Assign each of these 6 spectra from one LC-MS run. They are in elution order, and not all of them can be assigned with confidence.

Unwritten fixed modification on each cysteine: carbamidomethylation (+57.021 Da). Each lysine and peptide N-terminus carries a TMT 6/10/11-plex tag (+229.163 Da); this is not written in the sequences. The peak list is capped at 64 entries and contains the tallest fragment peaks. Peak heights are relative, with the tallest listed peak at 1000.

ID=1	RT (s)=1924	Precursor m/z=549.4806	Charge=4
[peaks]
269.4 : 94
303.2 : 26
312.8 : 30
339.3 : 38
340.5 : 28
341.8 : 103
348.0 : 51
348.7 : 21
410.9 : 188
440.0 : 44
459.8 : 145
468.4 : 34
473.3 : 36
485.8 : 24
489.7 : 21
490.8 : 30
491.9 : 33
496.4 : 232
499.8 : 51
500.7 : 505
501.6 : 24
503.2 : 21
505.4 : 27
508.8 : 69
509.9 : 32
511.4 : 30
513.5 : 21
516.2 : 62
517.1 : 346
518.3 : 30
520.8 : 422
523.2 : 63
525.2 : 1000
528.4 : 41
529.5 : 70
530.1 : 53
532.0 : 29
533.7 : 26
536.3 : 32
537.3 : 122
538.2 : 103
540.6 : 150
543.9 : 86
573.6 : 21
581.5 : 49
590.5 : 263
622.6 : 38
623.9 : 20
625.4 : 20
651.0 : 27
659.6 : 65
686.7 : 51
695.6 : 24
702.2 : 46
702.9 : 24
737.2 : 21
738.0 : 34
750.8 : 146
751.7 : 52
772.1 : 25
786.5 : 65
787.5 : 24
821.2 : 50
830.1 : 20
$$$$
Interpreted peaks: 269.4 -> y4++, 303.2 -> y2, 341.8 -> b4++, 459.8 -> b6-H3PO4++, 517.1 -> a3, 525.2 -> prec-H3PO4++++, 537.3 -> y4, 590.5 -> y10++, 750.8 -> b10++
Potential peptides:
  VSEHS(ph)S(ph)PEEEASPHQR | moderate
  VS(ph)EHSS(ph)PEEEASPHQR | very weak
These differ only in where the modification sits.
Protein: Protein phosphatase 1 regulatory subunit 1B (Ppp1r1b, Q60829) | Position in protein: 41-56 | Neutral mass: 2193.893 Da

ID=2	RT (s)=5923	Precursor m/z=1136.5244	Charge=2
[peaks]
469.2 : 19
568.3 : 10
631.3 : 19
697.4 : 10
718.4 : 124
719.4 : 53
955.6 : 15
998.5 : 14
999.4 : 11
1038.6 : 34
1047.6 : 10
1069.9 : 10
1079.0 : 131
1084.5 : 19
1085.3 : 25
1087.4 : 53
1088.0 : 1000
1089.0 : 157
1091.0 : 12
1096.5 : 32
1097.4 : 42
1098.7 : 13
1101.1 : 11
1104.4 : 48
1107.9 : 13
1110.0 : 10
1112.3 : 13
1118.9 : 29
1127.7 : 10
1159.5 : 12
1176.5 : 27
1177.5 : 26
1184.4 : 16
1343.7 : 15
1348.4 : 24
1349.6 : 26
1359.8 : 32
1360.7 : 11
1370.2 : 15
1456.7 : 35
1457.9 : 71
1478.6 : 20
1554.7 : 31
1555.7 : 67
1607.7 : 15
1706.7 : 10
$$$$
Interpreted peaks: -
Potential peptides: none found
Neutral mass: 2271.034 Da

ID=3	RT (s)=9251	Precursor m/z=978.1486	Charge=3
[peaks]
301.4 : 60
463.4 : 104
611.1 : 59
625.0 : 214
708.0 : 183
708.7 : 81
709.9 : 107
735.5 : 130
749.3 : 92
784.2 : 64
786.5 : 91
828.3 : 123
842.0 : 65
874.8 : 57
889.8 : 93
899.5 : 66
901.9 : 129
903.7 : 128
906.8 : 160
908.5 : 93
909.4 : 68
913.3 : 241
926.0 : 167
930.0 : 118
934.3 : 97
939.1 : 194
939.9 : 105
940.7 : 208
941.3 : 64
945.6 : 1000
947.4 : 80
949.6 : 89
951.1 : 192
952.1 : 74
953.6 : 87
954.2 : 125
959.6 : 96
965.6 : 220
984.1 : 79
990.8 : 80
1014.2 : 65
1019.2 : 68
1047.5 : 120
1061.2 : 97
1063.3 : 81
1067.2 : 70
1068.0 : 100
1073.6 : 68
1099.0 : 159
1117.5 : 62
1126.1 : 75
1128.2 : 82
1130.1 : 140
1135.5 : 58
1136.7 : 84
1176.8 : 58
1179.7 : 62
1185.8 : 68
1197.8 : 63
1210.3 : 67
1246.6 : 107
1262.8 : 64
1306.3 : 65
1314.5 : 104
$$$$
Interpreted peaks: -
Potential peptides: unknown
Neutral mass: 2931.424 Da

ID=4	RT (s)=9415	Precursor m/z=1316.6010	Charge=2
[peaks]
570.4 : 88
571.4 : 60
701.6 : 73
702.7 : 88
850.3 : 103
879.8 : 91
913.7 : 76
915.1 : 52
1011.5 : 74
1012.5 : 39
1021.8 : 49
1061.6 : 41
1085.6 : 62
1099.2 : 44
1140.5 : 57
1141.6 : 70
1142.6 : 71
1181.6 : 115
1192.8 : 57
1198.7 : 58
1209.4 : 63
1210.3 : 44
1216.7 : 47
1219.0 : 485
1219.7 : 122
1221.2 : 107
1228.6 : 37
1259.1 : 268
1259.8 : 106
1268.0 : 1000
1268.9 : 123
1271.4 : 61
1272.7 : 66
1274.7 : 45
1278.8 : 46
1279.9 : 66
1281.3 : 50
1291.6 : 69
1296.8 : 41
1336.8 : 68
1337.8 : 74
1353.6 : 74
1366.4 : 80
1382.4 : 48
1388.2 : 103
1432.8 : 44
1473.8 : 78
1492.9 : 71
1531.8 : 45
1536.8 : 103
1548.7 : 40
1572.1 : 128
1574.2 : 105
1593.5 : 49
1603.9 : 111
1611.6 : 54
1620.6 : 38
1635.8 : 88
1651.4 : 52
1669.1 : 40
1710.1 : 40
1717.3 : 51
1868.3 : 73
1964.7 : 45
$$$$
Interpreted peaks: 570.4 -> b4-H3PO4, 701.6 -> y4, 850.3 -> y5-H2O, 913.7 -> b7-H3PO4, 1011.5 -> b7, 1012.5 -> b7 isotope, 1140.5 -> b8, 1181.6 -> y8-H2O, 1198.7 -> y9-H3PO4, 1219.7 -> b9-H2O, 1268.0 -> prec-H3PO4++, 1278.8 -> y9-H2O, 1296.8 -> y9, 1336.8 -> b10, 1492.9 -> y11, 1548.7 -> b12, 1603.9 -> y12-H2O, 1635.8 -> b13
Potential peptides:
  ASLS(ph)PMDEPVPDSES(ph)PVEK | moderate
  AS(ph)LSPMDEPVPDSES(ph)PVEK | very weak
These differ only in where the modification sits.
Protein: Microtubule-associated protein 1B (Map1b, P14873) | Position in protein: 1370-1388 | Neutral mass: 2631.187 Da

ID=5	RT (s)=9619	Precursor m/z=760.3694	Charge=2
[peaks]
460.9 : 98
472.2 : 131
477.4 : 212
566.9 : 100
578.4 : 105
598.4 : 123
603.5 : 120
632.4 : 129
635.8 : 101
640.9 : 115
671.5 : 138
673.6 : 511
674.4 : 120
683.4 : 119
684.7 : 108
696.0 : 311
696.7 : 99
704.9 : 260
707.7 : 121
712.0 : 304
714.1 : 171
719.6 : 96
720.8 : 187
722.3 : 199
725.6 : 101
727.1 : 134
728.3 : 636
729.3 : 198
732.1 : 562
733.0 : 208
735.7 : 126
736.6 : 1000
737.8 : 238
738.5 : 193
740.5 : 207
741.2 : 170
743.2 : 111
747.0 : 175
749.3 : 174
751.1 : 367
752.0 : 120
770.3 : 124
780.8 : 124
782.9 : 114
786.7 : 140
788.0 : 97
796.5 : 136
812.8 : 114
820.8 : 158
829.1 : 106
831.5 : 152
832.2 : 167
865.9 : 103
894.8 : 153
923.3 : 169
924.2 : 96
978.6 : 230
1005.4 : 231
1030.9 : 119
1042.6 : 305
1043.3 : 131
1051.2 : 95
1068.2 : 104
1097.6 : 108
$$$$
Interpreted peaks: -
Potential peptides: not identified
Neutral mass: 1518.724 Da

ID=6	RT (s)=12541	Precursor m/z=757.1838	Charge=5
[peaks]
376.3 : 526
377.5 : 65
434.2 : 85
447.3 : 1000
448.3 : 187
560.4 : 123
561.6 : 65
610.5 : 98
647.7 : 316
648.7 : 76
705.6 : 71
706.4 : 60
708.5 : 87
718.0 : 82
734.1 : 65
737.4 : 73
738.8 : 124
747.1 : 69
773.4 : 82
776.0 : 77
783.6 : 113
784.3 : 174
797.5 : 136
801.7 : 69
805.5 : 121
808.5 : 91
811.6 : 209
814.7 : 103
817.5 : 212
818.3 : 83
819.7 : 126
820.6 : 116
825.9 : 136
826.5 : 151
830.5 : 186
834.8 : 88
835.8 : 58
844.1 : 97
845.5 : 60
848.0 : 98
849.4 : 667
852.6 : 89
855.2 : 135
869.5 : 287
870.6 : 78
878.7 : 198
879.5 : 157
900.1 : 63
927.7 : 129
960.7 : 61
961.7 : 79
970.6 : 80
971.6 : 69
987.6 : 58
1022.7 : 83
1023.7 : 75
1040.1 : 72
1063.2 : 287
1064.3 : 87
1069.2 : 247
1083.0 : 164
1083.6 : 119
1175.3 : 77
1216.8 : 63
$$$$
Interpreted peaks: 376.3 -> y1, 434.2 -> b6++, 447.3 -> y2, 448.3 -> y2 isotope, 560.4 -> y3, 610.5 -> y10++, 705.6 -> b12-H3PO4++, 805.5 -> y6, 869.5 -> b14++, 1083.0 -> b18++, 1175.3 -> b20++
Potential peptides:
  HLSNVSSTGS(ph)IDMVDSPQLATLADEVSASLAK | weak
  HLSNVSST(ph)GSIDMVDSPQLATLADEVSASLAK | very weak
  HLSNVSS(ph)TGSIDMVDSPQLATLADEVSASLAK | very weak
  HLSNVSSTGSIDMVDS(ph)PQLATLADEVSASLAK | very weak
These differ only in where the modification sits.
Neutral mass: 3780.883 Da

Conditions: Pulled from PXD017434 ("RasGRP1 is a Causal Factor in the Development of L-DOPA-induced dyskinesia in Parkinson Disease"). This one is from Mus musculus. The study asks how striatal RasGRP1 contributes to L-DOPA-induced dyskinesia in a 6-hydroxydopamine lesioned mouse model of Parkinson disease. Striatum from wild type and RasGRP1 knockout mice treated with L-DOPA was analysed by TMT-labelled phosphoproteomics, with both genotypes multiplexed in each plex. Sample conditions: material: striatum; treatment: L-DOPA; extract: phosphopeptide enrichment (Fe-NTA). Proteins were proteolysed with trypsin. Mass spectrometer Orbitrap Fusion, fragmentation CID. Fragment m/z values are accurate only to about 0.5.